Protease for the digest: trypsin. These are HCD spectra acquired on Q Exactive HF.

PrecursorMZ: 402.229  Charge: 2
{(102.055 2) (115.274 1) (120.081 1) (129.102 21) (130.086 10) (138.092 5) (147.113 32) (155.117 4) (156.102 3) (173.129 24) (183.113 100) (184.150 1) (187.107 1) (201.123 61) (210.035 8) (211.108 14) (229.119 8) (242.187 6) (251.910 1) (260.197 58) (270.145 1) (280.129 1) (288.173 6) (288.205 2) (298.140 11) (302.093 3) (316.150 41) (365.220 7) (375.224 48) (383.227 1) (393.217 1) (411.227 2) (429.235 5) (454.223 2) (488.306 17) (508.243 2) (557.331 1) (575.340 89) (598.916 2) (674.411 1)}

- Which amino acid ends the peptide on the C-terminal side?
  Lysine, written K.

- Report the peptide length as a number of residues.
  It contains 7 residues.

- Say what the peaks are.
  y1 147.11, y2 260.20, y3 375.22, y4 488.31, y5 575.34, y5++ 288.17, y6 674.41, b2 229.12, b3 316.15, b4 429.24, y1-H2O 129.10, y1-NH3 130.09, y2-H2O 242.19, y5-H2O 557.33, b2-H2O 211.11, b3-H2O 298.14, b4-H2O 411.23, a1 102.06, a2 201.12, VS internal 187.11

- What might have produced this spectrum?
  EVSLDIK 99%

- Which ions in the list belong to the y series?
  y1, y2, y3, y4, y5 and y6.

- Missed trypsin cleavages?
  Zero missed sites.

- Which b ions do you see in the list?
  b2, b3 and b4.